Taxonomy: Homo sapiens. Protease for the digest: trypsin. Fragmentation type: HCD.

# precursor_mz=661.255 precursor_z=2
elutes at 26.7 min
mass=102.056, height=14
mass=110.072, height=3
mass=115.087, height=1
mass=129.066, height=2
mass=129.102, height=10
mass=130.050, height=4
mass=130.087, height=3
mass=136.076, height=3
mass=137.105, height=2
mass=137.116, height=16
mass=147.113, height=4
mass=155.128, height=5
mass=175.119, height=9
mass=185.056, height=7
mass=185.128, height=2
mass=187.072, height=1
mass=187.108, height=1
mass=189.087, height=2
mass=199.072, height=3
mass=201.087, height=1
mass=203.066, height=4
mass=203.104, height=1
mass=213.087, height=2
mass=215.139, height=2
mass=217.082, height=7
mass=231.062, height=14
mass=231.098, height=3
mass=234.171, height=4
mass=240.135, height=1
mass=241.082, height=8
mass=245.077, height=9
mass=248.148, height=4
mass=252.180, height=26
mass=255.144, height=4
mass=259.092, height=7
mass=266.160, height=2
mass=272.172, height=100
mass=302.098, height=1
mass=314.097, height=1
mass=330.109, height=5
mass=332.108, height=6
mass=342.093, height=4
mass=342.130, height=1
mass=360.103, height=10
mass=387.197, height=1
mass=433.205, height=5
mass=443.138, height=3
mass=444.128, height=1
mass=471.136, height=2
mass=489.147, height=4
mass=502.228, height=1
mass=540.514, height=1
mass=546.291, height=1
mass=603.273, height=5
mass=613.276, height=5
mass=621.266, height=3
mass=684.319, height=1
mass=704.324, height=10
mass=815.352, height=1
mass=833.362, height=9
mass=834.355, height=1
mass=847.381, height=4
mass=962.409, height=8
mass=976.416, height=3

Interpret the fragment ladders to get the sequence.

The precursor, m/z 661.255 with charge state 2+, has neutral mass 1320.495 Da.

Here is the y series, read from the C-terminus and starting from water plus a proton (19.018):
y1 175.119: +156.101 = R
y2 272.172: +97.053 = P
y3 387.197: +115.025 = D
y4 502.228: +115.031 = D
y5 603.273: +101.045 = T
y6 704.324: +101.051 = T
y7 833.362: +129.038 = E
y8 962.409: +129.047 = E
MH+ - last y ion: 359.09 = a gap, not read here

b ions, from the N-terminus, starting at a proton (1.007):
b2 231.062: +230.055 = perhaps D + D
b3 360.103: +129.041 = E
b4 489.147: +129.044 = E

Partial sequence: <gap 230.055>EEETTDDPR.

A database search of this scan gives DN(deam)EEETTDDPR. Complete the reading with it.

DN(deam) weighs 230.054, for the gap of 230.055.
Peptide mass: 1320.495 Da (calculated).

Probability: 99%
Fragment assignments: y1 at 175.119; y2 at 272.172; y3 at 387.197; y4 at 502.228; y5 at 603.273; y6 at 704.324; y7 at 833.362; y8 at 962.409; b2 at 231.062; b3 at 360.103; b4 at 489.147; y2-NH3 at 255.144; y7-H2O at 815.352; b3-H2O at 342.093; b4-H2O at 471.136; a2 at 203.066; a3 at 332.108; internal TD-CO at 189.087; internal TD-H2O at 199.072; internal TT at 203.104; internal DP at 213.087; internal TD at 217.082; internal ET at 231.098; internal EE-H2O at 241.082; internal N(deam)E at 245.077; internal EE at 259.092; imm. E at 102.056